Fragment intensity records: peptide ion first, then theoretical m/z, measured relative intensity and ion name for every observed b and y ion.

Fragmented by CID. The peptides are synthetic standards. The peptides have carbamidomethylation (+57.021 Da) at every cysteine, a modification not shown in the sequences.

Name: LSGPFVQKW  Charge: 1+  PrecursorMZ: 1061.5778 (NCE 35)
(333.1921) 4 <y2>
(461.2507) 21 <y3>
(502.2660) 4 <b5>
(560.3191) 16 <y4>
(601.3344) 42 <b6>
(707.3875) 6 <y5>
(729.3930) 71 <b7>
(804.4403) 31 <y6>
(857.4880) 87 <b8>
(861.4617) 100 <y7>
(948.4938) 22 <y8>

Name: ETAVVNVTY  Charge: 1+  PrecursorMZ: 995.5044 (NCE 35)
(401.2031) 5 <b4>
(496.2402) 8 <y4>
(500.2715) 13 <b5>
(595.3086) 13 <y5>
(614.3144) 34 <b6>
(694.3770) 4 <y6>
(713.3828) 100 <b7>
(765.4141) 4 <y7>
(814.4305) 56 <b8>

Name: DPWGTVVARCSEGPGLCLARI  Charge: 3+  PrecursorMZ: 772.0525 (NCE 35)
(288.2030) 3 <y2>
(359.2401) 6 <y3>
(399.1663) 9 <b3>
(450.2602) 19 <y8++>
(456.1878) 7 <b4>
(472.3242) 6 <y4>
(478.7709) 15 <y9++>
(491.7589) 2 <b9++>
(543.2922) 3 <y10++>
(557.2354) 7 <b5>
(571.7742) 2 <b10++>
(586.8082) 3 <y11++>
(615.2902) 5 <b11++>
(632.3549) 23 <y5>
(656.3038) 14 <b6>
(666.8235) 3 <y12++>
(679.8115) 11 <b12++>
(708.3223) 19 <b13++>
(744.8741) 26 <y13++>
(745.4389) 18 <y6>
(755.3723) 13 <b7>
(756.8486) 10 <b14++>
(780.3927) 22 <y14++>
(785.3594) 3 <b15++>
(802.4604) 7 <y7>
(826.4094) 7 <b8>
(829.9269) 64 <y15++>
(841.9014) 9 <b16++>
(879.4611) 37 <y16++>
(899.5131) 18 <y8>
(921.9167) 7 <b17++>
(929.9849) 43 <y17++>
(956.5346) 22 <y9>
(958.4957) 100 <y18++>
(978.4587) 8 <b18++>
(982.5105) 3 <b9>
(1013.9773) 9 <b19++>
(1051.5353) 39 <y19++>
(1085.5771) 4 <y10>
(1092.0278) 7 <b20++>
(1100.0618) 1 <y20++>
(1142.5411) 2 <b10>
(1172.6093) 2 <y11>
(1229.5731) 2 <b11>
(1332.6399) 2 <y12>
(1358.6157) 6 <b12>
(1415.6372) 4 <b13>

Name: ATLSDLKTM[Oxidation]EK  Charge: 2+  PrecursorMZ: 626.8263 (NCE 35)
(276.1554) 4 <y2>
(286.1761) 3 <b3>
(373.2082) 5 <b4>
(383.2124) 10 <y6++>
(423.1908) 9 <y3>
(440.7259) 6 <y7++>
(484.2419) 43 <y8++>
(488.2351) 11 <b5>
(489.2522) 3 <b9++>
(524.2385) 45 <y4>
(540.7839) 100 <y9++>
(553.7736) 2 <b10++>
(591.3077) 33 <y10++>
(601.3192) 11 <b6>
(652.3334) 31 <y5>
(729.4141) 5 <b7>
(765.4175) 40 <y6>
(830.4618) 6 <b8>
(880.4445) 29 <y7>
(967.4765) 53 <y8>
(977.4972) 4 <b9>
(1080.5605) 16 <y9>
(1106.5398) 9 <b10>

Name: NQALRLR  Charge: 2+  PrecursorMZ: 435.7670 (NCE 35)
(175.1190) 12 <y1>
(243.1088) 7 <b2>
(279.1977) 2 <y4++>
(288.2030) 5 <y2>
(314.1459) 6 <b3>
(348.7112) 1 <b6++>
(378.7456) 6 <y6++>
(427.2299) 100 <b4>
(557.3882) 3 <y4>
(583.3311) 6 <b5>
(628.4253) 5 <y5>
(696.4152) 8 <b6>

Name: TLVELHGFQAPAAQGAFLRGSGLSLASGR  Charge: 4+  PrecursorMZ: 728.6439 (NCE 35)
(319.1725) 3 <y3>
(390.2096) 9 <y4>
(503.2936) 4 <y5>
(513.2744) 6 <b9++>
(526.2900) 3 <y16+++>
(530.7965) 3 <y11++>
(548.7929) 17 <b10++>
(549.9691) 6 <y17+++>
(556.3341) 1 <b5>
(587.3386) 4 <y12++>
(590.3256) 8 <y6>
(597.3193) 7 <b11++>
(605.9990) 100 <y19+++>
(629.6780) 13 <y20+++>
(632.8379) 12 <b12++>
(660.8727) 14 <y13++>
(668.3564) 12 <b13++>
(670.0303) 4 <b19+++>
(672.3642) 4 <y21+++>
(689.0374) 1 <b20+++>
(693.3930) 4 <b6>
(696.3913) 10 <y14++>
(703.4097) 2 <y7>
(718.0481) 3 <b21+++>
(760.4312) 6 <y8>
(774.7499) 4 <b23+++>
(786.0805) 3 <y24+++>
(788.9313) 31 <y16++>
(796.4150) 7 <b16++>
(803.7606) 4 <b24+++>
(823.7751) 3 <y25+++>
(824.4499) 21 <y17++>
(841.4553) 6 <b25+++>
(847.4632) 2 <y9>
(859.9684) 9 <y18++>
(865.1343) 9 <b26+++>
(866.7894) 15 <y26+++>
(869.9492) 3 <b17++>
(894.1450) 14 <b27+++>
(897.4828) 3 <b8>
(899.8122) 64 <y27+++>
(904.4847) 6 <y10>
(908.4948) 78 <y19++>
(913.1522) 1 <b28+++>
(926.4912) 5 <b18++>
(937.5068) 2 <y28+++>
(944.0134) 15 <y20++>
(1004.5418) 3 <b19++>
(1008.0427) 2 <y21++>
(1025.5415) 7 <b9>
(1076.5685) 3 <b21++>
(1096.5786) 25 <b10>
(1105.0792) 8 <b22++>
(1161.6213) 5 <b23++>
(1205.1373) 2 <b24++>
(1264.6685) 1 <b12>

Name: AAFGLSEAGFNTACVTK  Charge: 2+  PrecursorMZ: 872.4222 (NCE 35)
(248.1605) 2 <y2>
(347.1714) 8 <b4>
(460.2554) 10 <b5>
(507.2596) 35 <y4>
(547.2875) 4 <b6>
(578.2966) 14 <y5>
(642.7981) 1 <y12++>
(676.3301) 13 <b7>
(679.3444) 12 <y6>
(727.8508) 9 <y14++>
(747.3672) 33 <b8>
(793.3873) 41 <y7>
(801.3851) 34 <y15++>
(804.3887) 12 <b9>
(836.9036) 1 <y16++>
(940.4557) 27 <y8>
(951.4570) 17 <b10>
(997.4772) 100 <y9>
(1065.5000) 7 <b11>
(1068.5143) 54 <y10>
(1166.5476) 11 <b12>
(1197.5569) 21 <y11>
(1237.5848) 23 <b13>
(1284.5889) 47 <y12>
(1397.6730) 15 <y13>
(1454.6945) 3 <y14>
(1496.6838) 16 <b15>
(1597.7316) 12 <b16>

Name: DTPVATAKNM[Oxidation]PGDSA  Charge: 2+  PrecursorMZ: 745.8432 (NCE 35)
(314.1347) 1 <b3>
(413.2031) 6 <b4>
(446.1881) 33 <y5>
(484.2402) 8 <b5>
(504.2267) 1 <y10++>
(523.2527) 1 <b10++>
(539.7453) 2 <y11++>
(571.7792) 1 <b11++>
(585.2878) 9 <b6>
(589.2795) 2 <y12++>
(593.2236) 9 <y6>
(600.2899) 4 <b12++>
(637.8059) 100 <y13++>
(656.3250) 14 <b7>
(657.8033) 21 <b13++>
(688.3297) 12 <y14++>
(701.3194) 34 <b14++>
(707.2665) 6 <y7>
(784.4199) 2 <b8>
(835.3615) 18 <y8>
(898.4629) 4 <b9>
(906.3986) 17 <y9>
(1007.4462) 22 <y10>
(1045.4983) 40 <b10>
(1078.4834) 15 <y11>
(1177.5518) 2 <y12>
(1199.5725) 1 <b12>
(1274.6045) 1 <y13>

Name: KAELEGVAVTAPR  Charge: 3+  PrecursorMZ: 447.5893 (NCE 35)
(136.5895) 2 <y2++>
(175.1190) 9 <y1>
(200.1394) 2 <b2>
(222.6319) 9 <y4++>
(272.1717) 50 <y2>
(286.1579) 1 <b5++>
(307.6847) 16 <y6++>
(314.6687) 2 <b6++>
(329.1819) 3 <b3>
(343.2088) 52 <y3>
(357.2189) 5 <y7++>
(364.2029) 19 <b7++>
(385.7296) 6 <y8++>
(399.7214) 100 <b8++>
(442.2660) 2 <b4>
(444.2565) 3 <y4>
(499.7795) 59 <b10++>
(535.2980) 9 <b11++>
(543.3250) 39 <y5>
(571.3086) 6 <b5>
(583.8244) 1 <b12++>
(606.8328) 4 <y12++>
(614.3621) 17 <y6>
(628.3301) 17 <b6>
(727.3985) 44 <b7>
(770.4519) 2 <y8>
(798.4356) 58 <b8>
(897.5040) 9 <b9>
(899.4945) 2 <y9>

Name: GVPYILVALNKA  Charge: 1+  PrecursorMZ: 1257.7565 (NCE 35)
(445.2769) 7 <y4>
(516.3140) 33 <y5>
(530.2973) 13 <b5>
(615.3824) 33 <y6>
(643.3813) 53 <b6>
(728.4665) 29 <y7>
(742.4498) 83 <b7>
(813.4869) 96 <b8>
(841.5505) 12 <y8>
(926.5710) 100 <b9>
(1004.6139) 4 <y9>
(1040.6139) 37 <b10>
(1101.6666) 97 <y10>
(1168.7089) 22 <b11>
(1200.7351) 7 <y11>

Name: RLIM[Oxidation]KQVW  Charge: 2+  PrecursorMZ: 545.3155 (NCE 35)
(205.0972) 24 <y1>
(270.1924) 4 <b2>
(304.1656) 18 <y2>
(383.2765) 16 <b3>
(393.7364) 7 <b6++>
(432.2242) 4 <y3>
(443.2706) 100 <b7++>
(530.3119) 35 <b4>
(560.3191) 4 <y4>
(658.4069) 27 <b5>
(707.3545) 2 <y5>
(786.4655) 27 <b6>
(885.5339) 16 <b7>

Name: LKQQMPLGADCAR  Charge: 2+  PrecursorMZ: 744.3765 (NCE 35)
(242.1863) 4 <b2>
(325.1398) 2 <y6++>
(370.2449) 8 <b3>
(406.1867) 10 <y3>
(430.2082) 4 <y8++>
(484.2733) 2 <b9++>
(498.3035) 3 <b4>
(521.2137) 6 <y4>
(541.7868) 1 <b10++>
(592.2508) 3 <y5>
(623.7870) 4 <y11++>
(629.3439) 19 <b5>
(649.2722) 16 <y6>
(687.8345) 13 <y12++>
(726.3967) 26 <b6>
(762.3563) 3 <y7>
(839.4808) 5 <b7>
(859.4091) 100 <y8>
(967.5394) 4 <b9>
(990.4495) 22 <y9>
(1082.5663) 8 <b10>
(1118.5082) 13 <y10>
(1246.5667) 13 <y11>
(1313.6340) 2 <b12>